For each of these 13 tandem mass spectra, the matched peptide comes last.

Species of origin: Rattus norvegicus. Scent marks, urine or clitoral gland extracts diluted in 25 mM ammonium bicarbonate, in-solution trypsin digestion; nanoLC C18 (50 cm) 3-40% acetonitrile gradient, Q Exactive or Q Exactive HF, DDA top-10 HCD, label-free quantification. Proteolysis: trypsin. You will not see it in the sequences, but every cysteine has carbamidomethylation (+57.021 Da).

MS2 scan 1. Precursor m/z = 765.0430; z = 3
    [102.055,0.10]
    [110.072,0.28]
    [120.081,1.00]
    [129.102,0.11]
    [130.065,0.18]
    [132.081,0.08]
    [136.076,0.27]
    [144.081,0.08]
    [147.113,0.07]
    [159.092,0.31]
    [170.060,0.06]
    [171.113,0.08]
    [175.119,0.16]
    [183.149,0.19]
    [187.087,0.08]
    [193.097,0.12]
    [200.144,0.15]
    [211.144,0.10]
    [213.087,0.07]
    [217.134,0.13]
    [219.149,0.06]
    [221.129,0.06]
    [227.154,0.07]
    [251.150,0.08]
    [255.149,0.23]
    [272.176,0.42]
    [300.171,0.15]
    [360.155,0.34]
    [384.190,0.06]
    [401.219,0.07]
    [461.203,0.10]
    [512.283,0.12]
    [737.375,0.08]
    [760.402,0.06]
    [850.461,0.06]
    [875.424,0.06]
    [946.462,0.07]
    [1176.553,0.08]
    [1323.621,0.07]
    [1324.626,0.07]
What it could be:
- WLTPFDPIFTEADTFHLDK (confidence 0.99)
Neutral mass: 2292.107 Da | Order not shown by the fragments: W1-L2, P4-I8, T10-E11, T14-F15, H16-D18
Peak assignments: 147.113 [y1 +K]; 512.283 [y4 +HLD]; 760.402 [y6 +TF]; 875.424 [y7 +D]; 946.462 [y8 +A]; 1176.553 [y10 +TE]; 1323.621 [y11 +F]; 300.171 [b2 +WL]; 401.219 [b3 +T]; 129.102 [y1-H2O]; 272.176 [a2]; 183.149 [PI-CO internal]; 211.144 [PI internal]; 213.087 [DP internal]; 251.150 [HL internal]; 360.155 [PFD internal]; 461.203 [TPFD internal]; 102.055 [imm E]; 110.072 [imm H]; 120.081 [imm F]; 159.092 [imm W]; 1324.626 [y11 isotope]

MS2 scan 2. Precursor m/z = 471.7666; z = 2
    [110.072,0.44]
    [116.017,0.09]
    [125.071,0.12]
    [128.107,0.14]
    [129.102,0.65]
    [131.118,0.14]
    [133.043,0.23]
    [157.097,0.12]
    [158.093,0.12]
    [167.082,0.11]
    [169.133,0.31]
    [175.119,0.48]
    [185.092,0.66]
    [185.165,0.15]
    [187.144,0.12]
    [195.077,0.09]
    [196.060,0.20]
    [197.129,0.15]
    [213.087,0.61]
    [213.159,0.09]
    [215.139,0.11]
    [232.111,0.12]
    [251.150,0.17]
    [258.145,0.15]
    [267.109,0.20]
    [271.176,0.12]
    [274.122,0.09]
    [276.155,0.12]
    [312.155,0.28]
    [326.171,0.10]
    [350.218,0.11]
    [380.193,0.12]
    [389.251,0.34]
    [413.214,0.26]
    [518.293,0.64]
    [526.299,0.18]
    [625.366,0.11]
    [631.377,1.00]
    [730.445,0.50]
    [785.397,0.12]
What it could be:
- DPVIETIR (confidence 0.99)
Neutral mass: 941.519 Da | Order not shown by the fragments: D1-P2, T6-I7
Peak assignments: 175.119 [y1 +R]; 389.251 [y3 +TI]; 518.293 [y4 +E]; 631.377 [y5 +I]; 730.445 [y6 +V]; 213.087 [b2 +DP]; 312.155 [b3 +V]; 158.093 [y1-NH3]; 271.176 [y2-NH3]; 195.077 [b2-H2O]; 185.092 [a2]; 169.133 [PV-CO internal]; 185.165 [VI-CO internal]; 187.144 [TI-CO internal]; 197.129 [PV internal]; 213.159 [VI internal]; 215.139 [TI internal]

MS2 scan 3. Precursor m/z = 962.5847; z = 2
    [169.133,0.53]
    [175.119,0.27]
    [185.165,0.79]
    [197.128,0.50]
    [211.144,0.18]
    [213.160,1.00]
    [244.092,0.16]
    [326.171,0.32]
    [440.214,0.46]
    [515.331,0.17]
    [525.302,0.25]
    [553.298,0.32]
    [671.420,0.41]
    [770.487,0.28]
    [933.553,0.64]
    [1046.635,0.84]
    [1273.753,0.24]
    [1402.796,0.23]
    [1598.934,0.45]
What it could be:
- VLLPVENILYVGVLLNR (confidence 0.99)
Neutral mass: 1923.155 Da | Order not shown by the fragments: V1-L2, P4-V5, N7-I8, G12-V13, L14-N16
Peak assignments: 175.119 [y1 +R]; 515.331 [y4 +LLN]; 671.420 [y6 +GV]; 770.487 [y7 +V]; 933.553 [y8 +Y]; 1046.635 [y9 +L]; 1273.753 [y11 +NI]; 1402.796 [y12 +E]; 1598.934 [y14 +PV]; 213.160 [b2 +VL]; 185.165 [a2]; 169.133 [PV-CO internal]; 197.128 [PV internal]; 211.144 [LP internal]; 244.092 [EN internal]; 326.171 [PVE internal]; 440.214 [PVEN internal]; 553.298 [PVENI internal]

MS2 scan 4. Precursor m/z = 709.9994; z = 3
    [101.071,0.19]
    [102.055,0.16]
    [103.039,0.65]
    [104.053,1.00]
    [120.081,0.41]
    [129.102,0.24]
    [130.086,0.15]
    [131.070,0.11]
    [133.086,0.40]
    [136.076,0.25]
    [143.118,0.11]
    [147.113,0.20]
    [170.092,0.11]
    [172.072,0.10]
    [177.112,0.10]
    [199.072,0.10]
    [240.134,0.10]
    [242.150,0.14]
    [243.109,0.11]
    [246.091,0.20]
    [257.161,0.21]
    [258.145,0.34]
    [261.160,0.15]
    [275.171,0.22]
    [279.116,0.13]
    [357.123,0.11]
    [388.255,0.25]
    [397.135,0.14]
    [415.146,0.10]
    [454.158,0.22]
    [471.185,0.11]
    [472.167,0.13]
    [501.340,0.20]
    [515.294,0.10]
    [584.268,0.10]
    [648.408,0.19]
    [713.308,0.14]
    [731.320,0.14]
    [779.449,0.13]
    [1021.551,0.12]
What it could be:
- QSDTGLEMNMGNAMFLLQK (confidence 0.90)
Neutral mass: 2126.976 Da | Order not shown by the fragments: Q1-E7, M8-M10, G11-A13
Peak assignments: 147.113 [y1 +K]; 275.171 [y2 +Q]; 388.255 [y3 +L]; 501.340 [y4 +L]; 648.408 [y5 +F]; 779.449 [y6 +M]; 1021.551 [y9 +GNA]; 731.320 [b7]; 129.102 [y1-H2O]; 130.086 [y1-NH3]; 257.161 [y2-H2O]; 258.145 [y2-NH3]; 199.072 [b2-NH3]; 415.146 [b4-NH3]; 471.185 [b5-H2O]; 472.167 [b5-NH3]; 584.268 [b6-H2O]; 713.308 [b7-H2O]; 101.071 [a1]; 172.072 [GN internal]; 242.150 [LQ internal]; 243.109 [GNA internal]; 246.091 [MN internal]; 261.160 [FL internal]; 279.116 [MF internal]; 102.055 [imm E]; 104.053 [imm M]; 120.081 [imm F]

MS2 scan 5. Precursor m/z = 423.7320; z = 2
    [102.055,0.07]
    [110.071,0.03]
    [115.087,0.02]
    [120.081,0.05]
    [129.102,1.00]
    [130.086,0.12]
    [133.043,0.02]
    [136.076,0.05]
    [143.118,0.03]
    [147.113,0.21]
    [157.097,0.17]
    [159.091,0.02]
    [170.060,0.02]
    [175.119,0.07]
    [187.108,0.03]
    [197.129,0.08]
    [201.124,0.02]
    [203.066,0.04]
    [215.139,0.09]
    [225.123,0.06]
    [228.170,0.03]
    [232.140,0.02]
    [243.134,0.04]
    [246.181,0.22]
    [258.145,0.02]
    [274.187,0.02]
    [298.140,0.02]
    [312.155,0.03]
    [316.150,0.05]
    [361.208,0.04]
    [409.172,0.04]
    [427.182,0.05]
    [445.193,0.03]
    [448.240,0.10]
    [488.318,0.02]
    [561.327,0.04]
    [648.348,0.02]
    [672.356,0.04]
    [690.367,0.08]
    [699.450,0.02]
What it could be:
- GVELSDVK (confidence 0.99)
Neutral mass: 845.449 Da | Order not shown by the fragments: G1-V2
Peak assignments: 147.113 [y1 +K]; 246.181 [y2 +V]; 361.208 [y3 +D]; 448.240 [y4 +S]; 561.327 [y5 +L]; 690.367 [y6 +E]; 157.097 [b2 +GV]; 130.086 [y1-NH3]; 228.170 [y2-H2O]; 672.356 [y6-H2O]; 129.102 [a2]; 258.145 [a3]; 201.124 [LS internal]; 203.066 [SD internal]; 215.139 [EL-CO internal]; 225.123 [EL-H2O internal]; 243.134 [EL internal]; 298.140 [LSD-H2O internal]; 316.150 [LSD internal]; 445.193 [ELSD internal]; 102.055 [imm E]

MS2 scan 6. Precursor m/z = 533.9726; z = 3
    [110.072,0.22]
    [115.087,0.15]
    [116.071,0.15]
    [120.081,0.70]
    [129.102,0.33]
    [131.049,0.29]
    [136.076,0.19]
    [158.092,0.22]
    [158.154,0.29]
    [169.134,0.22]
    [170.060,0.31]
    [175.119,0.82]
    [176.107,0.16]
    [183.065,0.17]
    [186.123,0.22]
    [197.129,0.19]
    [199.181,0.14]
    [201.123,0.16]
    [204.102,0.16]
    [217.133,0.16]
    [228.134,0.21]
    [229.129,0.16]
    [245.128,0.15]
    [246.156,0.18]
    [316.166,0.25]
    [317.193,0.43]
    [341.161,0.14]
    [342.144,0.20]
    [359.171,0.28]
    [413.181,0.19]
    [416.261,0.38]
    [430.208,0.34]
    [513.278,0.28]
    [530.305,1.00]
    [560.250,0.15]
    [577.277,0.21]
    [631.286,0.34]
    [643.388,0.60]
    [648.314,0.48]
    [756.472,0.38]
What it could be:
- NPFAFAPVLLNVAAR (confidence 0.99)
Neutral mass: 1598.896 Da | Order not shown by the fragments: N1-F3, P7-V8
Peak assignments: 175.119 [y1 +R]; 246.156 [y2 +A]; 317.193 [y3 +A]; 416.261 [y4 +V]; 530.305 [y5 +N]; 643.388 [y6 +L]; 756.472 [y7 +L]; 359.171 [b3 +NPF]; 430.208 [b4 +A]; 577.277 [b5 +F]; 648.314 [b6 +A]; 158.092 [y1-NH3]; 229.129 [y2-NH3]; 513.278 [y5-NH3]; 341.161 [b3-H2O]; 342.144 [b3-NH3]; 413.181 [b4-NH3]; 560.250 [b5-NH3]; 631.286 [b6-NH3]; 169.134 [PV-CO internal]; 197.129 [PV internal]; 217.133 [PF-CO internal]; 228.134 [LN internal]; 245.128 [PF internal]; 316.166 [PFA internal]; 120.081 [imm F]

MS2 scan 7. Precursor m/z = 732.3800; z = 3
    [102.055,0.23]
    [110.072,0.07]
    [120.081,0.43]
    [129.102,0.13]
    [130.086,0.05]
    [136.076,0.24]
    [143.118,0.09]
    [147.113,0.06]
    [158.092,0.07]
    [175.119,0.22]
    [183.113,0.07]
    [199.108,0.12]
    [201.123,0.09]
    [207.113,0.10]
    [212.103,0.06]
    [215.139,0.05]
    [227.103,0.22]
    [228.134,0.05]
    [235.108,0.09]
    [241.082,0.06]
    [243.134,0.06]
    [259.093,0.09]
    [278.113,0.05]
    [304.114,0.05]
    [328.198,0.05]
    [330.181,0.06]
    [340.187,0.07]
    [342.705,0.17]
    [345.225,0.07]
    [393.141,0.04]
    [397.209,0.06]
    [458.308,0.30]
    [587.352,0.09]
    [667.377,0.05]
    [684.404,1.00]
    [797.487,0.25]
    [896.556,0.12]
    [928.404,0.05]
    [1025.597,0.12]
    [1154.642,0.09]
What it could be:
- FSISTDYNLEEVLPELGIR (confidence 0.99)
Neutral mass: 2194.118 Da | Order not shown by the fragments: F1-S2, I3-N8, G17-I18
Peak assignments: 175.119 [y1 +R]; 345.225 [y3 +GI]; 458.308 [y4 +L]; 587.352 [y5 +E]; 684.404 [y6 +P]; 342.705 [y6 2+]; 797.487 [y7 +L]; 896.556 [y8 +V]; 1025.597 [y9 +E]; 1154.642 [y10 +E]; 235.108 [b2 +FS]; 928.404 [b8]; 158.092 [y1-NH3]; 328.198 [y3-NH3]; 667.377 [y6-NH3]; 330.181 [b3-H2O]; 207.113 [a2]; 183.113 [SI-H2O internal]; 199.108 [PE-CO internal]; 201.123 [SI internal]; 215.139 [LE-CO internal]; 227.103 [PE internal]; 228.134 [NL internal]; 241.082 [EE-H2O internal]; 243.134 [LE internal]; 259.093 [EE internal]; 278.113 [YN internal]; 304.114 [STD internal]; 340.187 [LPE internal]; 393.141 [DYN internal]; 397.209 [PELG internal]; 102.055 [imm E]; 120.081 [imm F]; 136.076 [imm Y]

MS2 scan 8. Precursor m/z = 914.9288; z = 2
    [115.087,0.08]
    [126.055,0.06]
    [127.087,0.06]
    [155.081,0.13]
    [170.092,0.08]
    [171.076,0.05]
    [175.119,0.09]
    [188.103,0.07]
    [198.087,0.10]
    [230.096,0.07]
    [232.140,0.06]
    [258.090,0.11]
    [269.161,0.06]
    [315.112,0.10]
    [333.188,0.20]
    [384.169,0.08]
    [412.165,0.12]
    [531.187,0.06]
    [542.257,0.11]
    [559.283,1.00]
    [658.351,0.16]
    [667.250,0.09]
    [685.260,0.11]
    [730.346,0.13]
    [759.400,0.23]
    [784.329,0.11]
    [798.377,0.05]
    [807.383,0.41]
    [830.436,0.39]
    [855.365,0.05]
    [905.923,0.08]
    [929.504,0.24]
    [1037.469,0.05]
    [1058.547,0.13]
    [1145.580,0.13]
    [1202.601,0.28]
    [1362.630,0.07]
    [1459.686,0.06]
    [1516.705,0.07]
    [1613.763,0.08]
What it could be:
- QSPGPCGSEVATVPETGR (confidence 0.99)
Neutral mass: 1827.843 Da | Order not shown by the fragments: Q1-S2, P14-E15
Peak assignments: 175.119 [y1 +R]; 232.140 [y2 +G]; 333.188 [y3 +T]; 559.283 [y5 +PE]; 658.351 [y6 +V]; 759.400 [y7 +T]; 830.436 [y8 +A]; 929.504 [y9 +V]; 1058.547 [y10 +E]; 1145.580 [y11 +S]; 1202.601 [y12 +G]; 1362.630 [y13 +C]; 1459.686 [y14 +P]; 730.346 [y14 2+]; 1516.705 [y15 +G]; 1613.763 [y16 +P]; 807.383 [y16 2+]; 542.257 [y5-NH3]; 798.377 [y16-H2O 2+]; 198.087 [b2-H2O]; 667.250 [b7-NH3]; 188.103 [a2]; 905.923 [precursor-H2O 2+]; 127.087 [PG-CO internal]; 155.081 [PG internal]; 230.096 [PC-CO internal]; 258.090 [PC internal]; 315.112 [GPC internal]; 412.165 [PGPC internal]; 531.187 [PCGSE internal]

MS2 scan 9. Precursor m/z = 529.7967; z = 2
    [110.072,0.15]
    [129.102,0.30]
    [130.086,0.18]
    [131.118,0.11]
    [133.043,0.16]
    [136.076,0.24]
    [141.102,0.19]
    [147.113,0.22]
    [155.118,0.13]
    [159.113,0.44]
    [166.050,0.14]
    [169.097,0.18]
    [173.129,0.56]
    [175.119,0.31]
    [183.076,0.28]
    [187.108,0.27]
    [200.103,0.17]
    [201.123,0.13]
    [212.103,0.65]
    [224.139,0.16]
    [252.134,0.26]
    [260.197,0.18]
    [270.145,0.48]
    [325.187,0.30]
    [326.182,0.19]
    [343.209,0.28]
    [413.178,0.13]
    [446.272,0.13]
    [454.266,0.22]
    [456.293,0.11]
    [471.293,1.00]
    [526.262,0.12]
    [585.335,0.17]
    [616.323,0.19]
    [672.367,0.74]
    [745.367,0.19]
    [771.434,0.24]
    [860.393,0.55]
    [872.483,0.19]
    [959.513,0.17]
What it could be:
- VSTVSNPNIK (confidence 0.99)
Neutral mass: 1057.579 Da | Order not shown by the fragments: P7-N8
Peak assignments: 147.113 [y1 +K]; 260.197 [y2 +I]; 471.293 [y4 +PN]; 585.335 [y5 +N]; 672.367 [y6 +S]; 771.434 [y7 +V]; 872.483 [y8 +T]; 959.513 [y9 +S]; 187.108 [b2 +VS]; 129.102 [y1-H2O]; 130.086 [y1-NH3]; 454.266 [y4-NH3]; 169.097 [b2-H2O]; 270.145 [b3-H2O]; 159.113 [a2]; 173.129 [TV-CO internal]; 201.123 [TV internal]; 212.103 [NP internal]; 325.187 [PNI internal]; 413.178 [SNPN internal]

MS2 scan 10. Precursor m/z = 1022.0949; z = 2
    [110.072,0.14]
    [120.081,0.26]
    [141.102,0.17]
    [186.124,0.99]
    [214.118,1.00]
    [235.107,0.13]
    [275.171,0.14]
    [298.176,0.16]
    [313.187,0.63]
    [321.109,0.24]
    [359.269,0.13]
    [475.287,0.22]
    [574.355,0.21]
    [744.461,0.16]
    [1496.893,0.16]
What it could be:
- NVVFSPLSISAALAVVSLGAK (confidence 0.90)
Neutral mass: 2042.175 Da | Order not shown by the fragments: N1-V2, F4-S5, P6-L13, A14-V15, S17-L18, G19-K21
Peak assignments: 275.171 [y3 +GAK]; 475.287 [y5 +SL]; 574.355 [y6 +V]; 744.461 [y8 +AV]; 1496.893 [y16]; 214.118 [b2 +NV]; 313.187 [b3 +V]; 186.124 [a2]; 235.107 [FS internal]; 298.176 [SPL internal]; 120.081 [imm F]

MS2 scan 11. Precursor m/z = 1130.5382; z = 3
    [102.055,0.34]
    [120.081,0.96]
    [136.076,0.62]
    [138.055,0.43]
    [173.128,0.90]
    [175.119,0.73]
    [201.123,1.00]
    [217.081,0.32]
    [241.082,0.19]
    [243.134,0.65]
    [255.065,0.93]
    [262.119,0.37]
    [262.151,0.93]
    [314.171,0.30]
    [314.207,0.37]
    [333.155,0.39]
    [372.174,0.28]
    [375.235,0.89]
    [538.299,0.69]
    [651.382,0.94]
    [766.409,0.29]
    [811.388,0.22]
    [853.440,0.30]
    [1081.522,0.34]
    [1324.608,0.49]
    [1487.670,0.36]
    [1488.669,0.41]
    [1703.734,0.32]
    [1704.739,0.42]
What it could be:
- SIIEEEGALEALNFAVSEYNENNSDLYLSR (confidence 0.90)
Neutral mass: 3388.593 Da | Order not shown by the fragments: S1-I2, E4-V16, S17-E18, N20-E21
Peak assignments: 175.119 [y1 +R]; 262.151 [y2 +S]; 375.235 [y3 +L]; 538.299 [y4 +Y]; 651.382 [y5 +L]; 766.409 [y6 +D]; 853.440 [y7 +S]; 1081.522 [y9 +NN]; 1324.608 [y11 +NE]; 1487.670 [y12 +Y]; 1703.734 [y14 +SE]; 201.123 [b2 +SI]; 314.207 [b3 +I]; 811.388 [b8-H2O]; 173.128 [a2]; 217.081 [SE internal]; 243.134 [IE internal]; 262.119 [NF internal]; 314.171 [ALE internal]; 333.155 [NFA internal]; 372.174 [IEE internal]; 102.055 [imm E]; 120.081 [imm F]; 136.076 [imm Y]; 1488.669 [y12 isotope]; 1704.739 [y14 isotope]

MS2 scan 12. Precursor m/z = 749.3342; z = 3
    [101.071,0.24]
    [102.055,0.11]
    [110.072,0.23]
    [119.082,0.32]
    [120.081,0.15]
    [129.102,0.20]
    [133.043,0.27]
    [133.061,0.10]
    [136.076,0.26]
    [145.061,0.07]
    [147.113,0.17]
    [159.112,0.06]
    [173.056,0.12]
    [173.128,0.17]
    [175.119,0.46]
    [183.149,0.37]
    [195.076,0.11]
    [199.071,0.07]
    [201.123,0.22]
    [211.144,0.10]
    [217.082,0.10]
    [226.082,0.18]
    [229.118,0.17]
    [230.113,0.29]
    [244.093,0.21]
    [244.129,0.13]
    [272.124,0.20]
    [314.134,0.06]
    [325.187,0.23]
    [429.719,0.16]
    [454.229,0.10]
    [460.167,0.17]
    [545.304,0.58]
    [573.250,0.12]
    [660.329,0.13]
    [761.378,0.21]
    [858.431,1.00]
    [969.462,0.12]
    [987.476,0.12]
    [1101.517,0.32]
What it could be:
- TQDDLSDCPLNEPTDLQER (confidence 0.99)
Neutral mass: 2244.981 Da | Order not shown by the fragments: T1-Q2, S6-L10, L16-E18
Peak assignments: 175.119 [y1 +R]; 545.304 [y4 +LQE]; 660.329 [y5 +D]; 761.378 [y6 +T]; 858.431 [y7 +P]; 429.719 [y7 2+]; 987.476 [y8 +E]; 1101.517 [y9 +N]; 230.113 [b2 +TQ]; 460.167 [b4 +DD]; 573.250 [b5 +L]; 969.462 [y8-H2O]; 173.128 [LS-CO internal]; 183.149 [PL-CO internal]; 199.071 [TD-H2O internal]; 201.123 [LS internal]; 211.144 [PL internal]; 217.082 [TD internal]; 229.118 [DL internal]; 244.093 [QD internal]; 314.134 [PTD internal]; 325.187 [PLN internal]; 454.229 [PLNE internal]; 101.071 [imm Q]; 102.055 [imm E]; 133.043 [imm C(cam)]

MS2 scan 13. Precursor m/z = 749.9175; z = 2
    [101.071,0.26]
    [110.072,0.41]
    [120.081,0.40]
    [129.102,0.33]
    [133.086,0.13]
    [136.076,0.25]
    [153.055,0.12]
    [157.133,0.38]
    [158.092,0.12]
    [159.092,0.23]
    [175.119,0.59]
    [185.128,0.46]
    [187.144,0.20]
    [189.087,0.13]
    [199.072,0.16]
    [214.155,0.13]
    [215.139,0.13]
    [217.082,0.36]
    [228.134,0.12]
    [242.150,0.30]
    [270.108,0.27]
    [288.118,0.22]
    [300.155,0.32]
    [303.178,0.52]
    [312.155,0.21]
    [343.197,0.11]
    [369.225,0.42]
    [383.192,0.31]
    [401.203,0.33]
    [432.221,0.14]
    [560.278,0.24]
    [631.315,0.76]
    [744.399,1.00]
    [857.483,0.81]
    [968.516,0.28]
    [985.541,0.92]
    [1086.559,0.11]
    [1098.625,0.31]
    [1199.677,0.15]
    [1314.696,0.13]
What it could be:
- LADTLQILAQEGAR (confidence 0.99)
Neutral mass: 1497.820 Da | Order not shown by the fragments: L1-A2, G12-A13
Peak assignments: 175.119 [y1 +R]; 303.178 [y3 +GA]; 432.221 [y4 +E]; 560.278 [y5 +Q]; 631.315 [y6 +A]; 744.399 [y7 +L]; 857.483 [y8 +I]; 985.541 [y9 +Q]; 1098.625 [y10 +L]; 1199.677 [y11 +T]; 1314.696 [y12 +D]; 185.128 [b2 +LA]; 300.155 [b3 +D]; 401.203 [b4 +T]; 158.092 [y1-NH3]; 968.516 [y9-NH3]; 383.192 [b4-H2O]; 157.133 [a2]; 187.144 [TL-CO internal]; 189.087 [DT-CO internal]; 199.072 [DT-H2O internal]; 214.155 [LQ-CO internal]; 215.139 [TL internal]; 217.082 [DT internal]; 242.150 [LQ internal]; 270.108 [ADT-H2O internal]; 288.118 [ADT internal]; 343.197 [TLQ internal]; 101.071 [imm Q]